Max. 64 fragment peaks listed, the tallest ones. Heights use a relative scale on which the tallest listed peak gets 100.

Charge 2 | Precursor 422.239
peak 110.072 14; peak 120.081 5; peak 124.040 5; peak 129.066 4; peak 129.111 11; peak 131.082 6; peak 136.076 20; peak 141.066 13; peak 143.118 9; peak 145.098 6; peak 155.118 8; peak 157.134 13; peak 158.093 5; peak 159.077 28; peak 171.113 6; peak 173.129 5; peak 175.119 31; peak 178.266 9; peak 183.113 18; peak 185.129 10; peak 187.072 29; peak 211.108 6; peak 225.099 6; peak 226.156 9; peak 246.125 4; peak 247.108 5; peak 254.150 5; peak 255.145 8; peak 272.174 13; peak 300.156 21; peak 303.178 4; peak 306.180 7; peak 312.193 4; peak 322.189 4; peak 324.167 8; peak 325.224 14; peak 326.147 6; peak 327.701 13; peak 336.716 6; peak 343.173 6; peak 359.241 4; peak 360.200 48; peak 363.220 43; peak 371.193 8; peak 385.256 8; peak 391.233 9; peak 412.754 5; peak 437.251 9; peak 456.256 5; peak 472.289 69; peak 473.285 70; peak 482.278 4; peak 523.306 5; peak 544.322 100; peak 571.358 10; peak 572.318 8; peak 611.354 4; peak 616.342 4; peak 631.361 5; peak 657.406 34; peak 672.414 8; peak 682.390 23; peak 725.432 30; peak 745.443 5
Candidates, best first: {"GEIAIGQR": "99%"}
Modified residues: none
Chemical formula: C35H62N12O12
Intensity explained: 47%
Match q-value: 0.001
Protein's organism: Rhizobium etli
Neutral mass: 842.463 Da
Residues whose order the peaks leave open: G1-E2
Explained peaks: 175.119 -> y1 | 303.178 -> y2 | 360.200 -> y3 | 473.285 -> y4 | 544.322 -> y5 | 657.406 -> y6 | 187.072 -> b2 | 300.156 -> b3 | 371.193 -> b4 | 158.093 -> y1-NH3 | 343.173 -> y3-NH3 | 456.256 -> y4-NH3 | 159.077 -> a2 | 143.118 -> internal IG-CO | 157.134 -> internal IA-CO | 171.113 -> internal IG | 185.129 -> internal IA

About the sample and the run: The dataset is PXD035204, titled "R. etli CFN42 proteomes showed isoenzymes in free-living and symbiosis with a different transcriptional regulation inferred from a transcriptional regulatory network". Biological source: Rhizobium etli CFN 42. Conditions of this sample: strain: CFN42; material: free-living cells; setting: free-living culture; time: 6 h growth; medium: minimal medium with ammonium chloride and succinate. The digesting enzyme was trypsin. Spectra were acquired by HCD fragmentation; the instrument was LTQ.